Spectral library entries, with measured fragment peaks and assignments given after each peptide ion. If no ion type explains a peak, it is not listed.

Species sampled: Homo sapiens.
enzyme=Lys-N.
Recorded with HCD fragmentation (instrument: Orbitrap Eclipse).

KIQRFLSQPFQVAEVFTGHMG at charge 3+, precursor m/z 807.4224
120.08 : 0.214 imm(F)
344.14 : 0.400 y3
373.18 : 0.299 internal QPF
492.79 : 0.180 b8-NH3(2+)
501.30 : 0.526 b8(2+)
502.21 : 0.282 y5
549.82 : 0.261 b9(2+)
623.36 : 0.428 b10(2+)
649.28 : 0.391 y6
687.38 : 0.468 b11(2+)
736.92 : 0.430 b12(2+)
748.35 : 0.233 y7
877.40 : 0.281 y8
948.43 : 0.723 y9
1001.59 : 1.000 b8
1047.50 : 0.552 y10
1175.56 : 0.316 y11
1245.69 : 0.249 b10
ID confidence: 0.99